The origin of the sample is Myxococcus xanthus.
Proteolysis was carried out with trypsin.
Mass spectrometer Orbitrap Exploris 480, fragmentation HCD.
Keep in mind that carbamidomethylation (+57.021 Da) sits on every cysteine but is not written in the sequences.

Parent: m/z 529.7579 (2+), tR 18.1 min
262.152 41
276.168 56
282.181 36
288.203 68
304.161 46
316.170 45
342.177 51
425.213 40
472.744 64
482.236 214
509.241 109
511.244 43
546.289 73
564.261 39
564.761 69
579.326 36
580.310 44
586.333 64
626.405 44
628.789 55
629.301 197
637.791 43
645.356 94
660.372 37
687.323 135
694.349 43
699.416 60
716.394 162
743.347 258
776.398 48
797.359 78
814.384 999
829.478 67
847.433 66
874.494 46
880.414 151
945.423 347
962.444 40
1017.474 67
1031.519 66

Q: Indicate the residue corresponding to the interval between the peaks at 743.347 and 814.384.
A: The match is alanine (A): gap 71.037, residue mass 71.037.

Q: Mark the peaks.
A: {"262.15": "y(2) +SR", "425.21": "y(3) +Y", "482.24": "y(4) +G", "629.30": "y(5) +F", "743.35": "y(6) +N", "814.38": "y(7) +A", "945.42": "y(8) +M", "316.17": "b(3) +IMA", "797.36": "b(7)"}

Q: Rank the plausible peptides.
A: IMANFGYSR
How sure: secure
Further peaks fit a co-eluting peptide: TLVEQHGEDSLGFR (3+, m/z 529.93): y(5) 579.33, y(6) 694.35, y(8) 880.41, y(9) 1017.47